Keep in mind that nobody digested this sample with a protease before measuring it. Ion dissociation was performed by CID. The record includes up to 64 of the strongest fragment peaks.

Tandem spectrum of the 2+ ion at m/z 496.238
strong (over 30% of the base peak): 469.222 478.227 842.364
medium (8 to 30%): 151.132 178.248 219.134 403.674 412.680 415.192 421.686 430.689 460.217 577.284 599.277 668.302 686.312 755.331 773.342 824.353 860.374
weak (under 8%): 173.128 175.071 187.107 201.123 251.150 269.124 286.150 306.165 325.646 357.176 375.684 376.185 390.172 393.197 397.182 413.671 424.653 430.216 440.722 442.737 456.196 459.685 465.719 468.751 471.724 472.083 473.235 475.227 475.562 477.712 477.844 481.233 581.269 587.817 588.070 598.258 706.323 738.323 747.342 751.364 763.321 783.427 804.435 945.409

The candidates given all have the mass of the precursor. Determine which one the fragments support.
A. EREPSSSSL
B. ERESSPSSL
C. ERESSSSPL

Answer: A, EREPSSSSL.

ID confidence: very strong, 99%
Explained peaks: [(842.36, "b(8)-H2O"), (773.34, "b(7)"), (430.69, "b(8) 2+"), (421.69, "b(8)-H2O 2+"), (860.37, "b(8)"), (755.33, "b(7)-H2O"), (219.13, "y(2)"), (686.31, "b(6)"), (577.28, "y(6)"), (668.30, "b(6)-H2O"), (415.19, "b(3)"), (599.28, "b(5)"), (306.17, "y(3)"), (581.27, "b(5)-H2O"), (393.20, "y(4)"), (286.15, "b(2)"), (201.12, "y(2)-H2O"), (706.32, "y(7)"), (397.18, "b(3)-H2O"), (175.07, "int. SS"), (269.12, "b(2)-NH3")]